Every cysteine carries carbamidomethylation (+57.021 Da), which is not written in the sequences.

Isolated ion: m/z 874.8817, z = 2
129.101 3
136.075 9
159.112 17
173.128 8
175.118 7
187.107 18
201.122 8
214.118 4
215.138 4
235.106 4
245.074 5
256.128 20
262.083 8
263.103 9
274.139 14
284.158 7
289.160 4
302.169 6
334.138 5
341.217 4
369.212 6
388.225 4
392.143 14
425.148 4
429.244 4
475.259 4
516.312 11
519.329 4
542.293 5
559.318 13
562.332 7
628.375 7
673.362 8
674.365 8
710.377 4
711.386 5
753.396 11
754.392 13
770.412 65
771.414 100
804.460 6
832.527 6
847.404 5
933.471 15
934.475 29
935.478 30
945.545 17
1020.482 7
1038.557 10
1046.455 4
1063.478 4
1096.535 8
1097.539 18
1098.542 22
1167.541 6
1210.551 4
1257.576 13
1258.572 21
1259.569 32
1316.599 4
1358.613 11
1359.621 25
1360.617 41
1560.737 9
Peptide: FDEFFSEGCAPGSK[Carbamyl]K [0.35]
Measured neutral mass: 1747.749 Da
Fragment ions:
b3+ 392.14
y5+ 559.32
b2+ 263.10
y5-NH3+ 542.29
y8+ 847.40
a2+ 235.11
y10+ 1063.48
y10-NH3+ 1046.46
y11+ 1210.55
y1-H2O+ 129.10

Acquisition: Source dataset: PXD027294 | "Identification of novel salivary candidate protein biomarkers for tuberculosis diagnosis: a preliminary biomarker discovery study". This sample is of Homo sapiens origin. Experimental condition: material: saliva. Digested with trypsin. Fragmentation: HCD; instrument: Q Exactive.